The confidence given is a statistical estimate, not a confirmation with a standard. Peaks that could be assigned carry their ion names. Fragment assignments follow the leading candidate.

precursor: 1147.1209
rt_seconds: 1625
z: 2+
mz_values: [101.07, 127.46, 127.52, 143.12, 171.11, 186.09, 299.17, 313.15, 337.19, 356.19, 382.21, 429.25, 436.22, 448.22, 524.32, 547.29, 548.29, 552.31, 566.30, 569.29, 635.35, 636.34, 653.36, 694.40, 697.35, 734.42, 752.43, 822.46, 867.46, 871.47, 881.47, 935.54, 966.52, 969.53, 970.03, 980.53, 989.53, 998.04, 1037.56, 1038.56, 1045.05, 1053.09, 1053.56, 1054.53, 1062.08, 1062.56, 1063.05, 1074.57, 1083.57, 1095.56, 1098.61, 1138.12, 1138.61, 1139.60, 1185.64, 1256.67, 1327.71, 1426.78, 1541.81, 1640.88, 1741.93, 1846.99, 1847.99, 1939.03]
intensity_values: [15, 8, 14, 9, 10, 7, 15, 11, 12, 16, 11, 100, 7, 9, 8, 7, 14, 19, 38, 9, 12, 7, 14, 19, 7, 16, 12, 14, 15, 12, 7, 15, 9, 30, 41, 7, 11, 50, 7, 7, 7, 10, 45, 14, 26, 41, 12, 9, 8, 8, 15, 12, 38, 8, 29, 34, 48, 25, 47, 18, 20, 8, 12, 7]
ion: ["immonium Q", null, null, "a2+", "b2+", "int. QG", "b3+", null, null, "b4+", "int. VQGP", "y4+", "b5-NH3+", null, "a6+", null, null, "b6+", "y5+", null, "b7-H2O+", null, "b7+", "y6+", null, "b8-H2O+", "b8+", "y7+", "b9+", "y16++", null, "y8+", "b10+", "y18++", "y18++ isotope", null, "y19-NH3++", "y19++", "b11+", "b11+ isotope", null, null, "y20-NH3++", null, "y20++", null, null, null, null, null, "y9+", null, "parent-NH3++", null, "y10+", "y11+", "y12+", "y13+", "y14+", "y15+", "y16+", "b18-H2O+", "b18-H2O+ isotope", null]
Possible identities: {"AVQGPVTVDVAASYLQKHPNAK": "confident"}
Molecular formula: C102H165N29O31; Calculated mass: 2292.2226 Da; Precursor mass error: +2.0 ppm; Share of listed intensity explained: 78%; Cleavages seen: 16 of 21; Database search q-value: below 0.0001; Protein: Glucosamine-6-phosphate deaminase (nagB, B2UN29); Position in protein: 271-292; Protein's organism: Akkermansia muciniphila; Neutral mass: 2292.227 Da; Order taken from the database: A1-V2, P5-V6, P19-K22

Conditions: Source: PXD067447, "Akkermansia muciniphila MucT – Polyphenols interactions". Sample from Akkermansia muciniphila ATCC BAA-835. Sample details: strain: MucT (ATCC BAA-835); material: cells; medium: basal medium; treatment: vehicle control; time: 12 h. Cleaved with trypsin. The mass spectrometer used was Orbitrap Exploris 480, with HCD as the fragmentation method.